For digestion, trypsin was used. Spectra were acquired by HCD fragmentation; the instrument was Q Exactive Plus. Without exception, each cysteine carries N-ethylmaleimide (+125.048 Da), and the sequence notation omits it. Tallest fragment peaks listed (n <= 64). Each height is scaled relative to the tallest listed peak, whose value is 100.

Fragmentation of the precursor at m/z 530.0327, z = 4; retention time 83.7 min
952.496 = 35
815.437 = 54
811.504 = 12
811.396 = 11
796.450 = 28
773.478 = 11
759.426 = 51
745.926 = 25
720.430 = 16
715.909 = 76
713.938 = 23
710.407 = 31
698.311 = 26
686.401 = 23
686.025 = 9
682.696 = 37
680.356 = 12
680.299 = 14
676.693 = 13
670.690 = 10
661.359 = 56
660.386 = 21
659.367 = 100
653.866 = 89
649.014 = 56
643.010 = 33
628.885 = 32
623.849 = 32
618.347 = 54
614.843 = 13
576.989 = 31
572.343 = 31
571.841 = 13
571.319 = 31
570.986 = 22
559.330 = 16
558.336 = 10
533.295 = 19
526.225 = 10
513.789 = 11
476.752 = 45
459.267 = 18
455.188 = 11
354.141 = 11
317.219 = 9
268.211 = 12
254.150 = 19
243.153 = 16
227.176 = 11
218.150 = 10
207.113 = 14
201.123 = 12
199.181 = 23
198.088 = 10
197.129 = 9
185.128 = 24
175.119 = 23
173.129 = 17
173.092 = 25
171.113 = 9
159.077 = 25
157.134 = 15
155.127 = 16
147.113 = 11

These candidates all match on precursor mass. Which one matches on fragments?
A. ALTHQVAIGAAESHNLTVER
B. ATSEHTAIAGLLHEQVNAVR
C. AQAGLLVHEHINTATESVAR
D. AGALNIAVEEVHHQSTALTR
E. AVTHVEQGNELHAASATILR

Result: B, ATSEHTAIAGLLHEQVNAVR. How many b and y ions does each candidate match? 3 for A, 20 for B, 2 for C, 3 for D and 3 for E.

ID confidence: confident
Peak identities: internal AI-CO at 157.134, internal GL at 171.113, b2 at 173.092, y1 at 175.119, internal AI at 185.128, internal LL-CO at 199.181, internal LL at 227.176, internal SEH at 354.141, internal TSEH at 455.188, y4 at 459.267, y8++ at 476.752, b5 at 526.225, y9++ at 533.295, y5 at 558.336, y16+++ at 576.989, y11++ at 618.347, y18+++ at 649.014, y12++ at 653.866, b7-H2O at 680.299, y19+++ at 682.696, y6 at 686.401, b7 at 698.311, y13++ at 710.407, y14++ at 745.926, y15++ at 796.450, b8 at 811.396, y7 at 815.437, y8 at 952.496